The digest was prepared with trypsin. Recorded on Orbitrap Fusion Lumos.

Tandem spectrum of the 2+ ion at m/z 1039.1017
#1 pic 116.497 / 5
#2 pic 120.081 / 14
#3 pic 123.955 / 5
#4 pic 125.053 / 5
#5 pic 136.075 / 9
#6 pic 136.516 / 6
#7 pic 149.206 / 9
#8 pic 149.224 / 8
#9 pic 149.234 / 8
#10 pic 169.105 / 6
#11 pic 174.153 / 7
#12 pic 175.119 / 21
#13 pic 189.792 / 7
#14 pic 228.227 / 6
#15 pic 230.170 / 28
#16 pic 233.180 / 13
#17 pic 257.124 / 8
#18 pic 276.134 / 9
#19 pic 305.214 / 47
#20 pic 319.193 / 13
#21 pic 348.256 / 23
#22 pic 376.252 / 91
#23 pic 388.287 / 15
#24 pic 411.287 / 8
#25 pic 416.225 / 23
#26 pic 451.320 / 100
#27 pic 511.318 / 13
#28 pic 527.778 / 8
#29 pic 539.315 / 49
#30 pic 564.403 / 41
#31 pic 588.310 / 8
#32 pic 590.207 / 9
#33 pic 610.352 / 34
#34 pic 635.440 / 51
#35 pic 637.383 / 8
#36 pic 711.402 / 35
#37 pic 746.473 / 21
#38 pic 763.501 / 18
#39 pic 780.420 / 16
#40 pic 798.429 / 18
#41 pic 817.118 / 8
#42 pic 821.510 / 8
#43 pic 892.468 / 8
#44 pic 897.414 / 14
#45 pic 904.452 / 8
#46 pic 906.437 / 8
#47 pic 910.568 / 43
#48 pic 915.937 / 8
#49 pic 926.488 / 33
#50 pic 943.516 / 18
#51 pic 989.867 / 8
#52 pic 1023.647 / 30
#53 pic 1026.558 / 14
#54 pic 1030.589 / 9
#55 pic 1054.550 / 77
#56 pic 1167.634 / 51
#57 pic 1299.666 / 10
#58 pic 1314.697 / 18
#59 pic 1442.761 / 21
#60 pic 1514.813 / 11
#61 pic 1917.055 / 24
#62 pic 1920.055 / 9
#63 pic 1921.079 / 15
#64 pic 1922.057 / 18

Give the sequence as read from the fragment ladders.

Neutral mass 2076.189 Da (precursor m/z 1039.1017, 2+).

y ladder, starting at 19.018 for water plus a proton, read from the C-terminus:
y1 451.320: +432.302 = K(+304.21)
y2 564.403: +113.083 = L/I
y3 635.440: +71.037 = A
y4 763.501: +128.061 = Q
y5 910.568: +147.067 = F
y6 1023.647: +113.079 = L/I
What is left from the last y ion to MH+: 1053.55 = an unassigned stretch

b-ion series, N-terminus onward, starting at 1.007 (a proton):
b1 376.252: +375.245 = A with the terminal +304.21
b2 539.315: +163.063 = Y
b3 610.352: +71.037 = A
b4 711.402: +101.050 = T
b5 798.429: +87.027 = S
b6 926.488: +128.059 = Q
b7 1054.550: +128.062 = Q
b8 1167.634: +113.084 = L/I
b9 1314.697: +147.063 = F
b10 1442.761: +128.064 = Q
MH+ - H2O - last b ion: 616.42 = an unassigned stretch

The match is the peptide [TMTpro]-AYATSQQIFQAIK[TMTpro]. Its calculated mass is 2076.186 Da. The masses do not tell L from I, so that choice is not read from the ladders.

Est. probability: 0.99
Peak identities: Imm-F at 120.081, Imm-Y at 136.075, internal-QQ at 257.124, internal-FQ at 276.134, whole tag at 305.214, a1 at 348.256, b1 at 376.252, y1 at 451.320, a2 at 511.318, b2 at 539.315, y2 at 564.403, b3 at 610.352, y3 at 635.440, b4 at 711.402, y4-17 at 746.473, y4 at 763.501, b5-18 at 780.420, b5 at 798.429, y5 at 910.568, b6 at 926.488, y6 at 1023.647, a7 at 1026.558, prec-17(2+) at 1030.589, b7 at 1054.550, b8 at 1167.634, b9 at 1314.697, b10 at 1442.761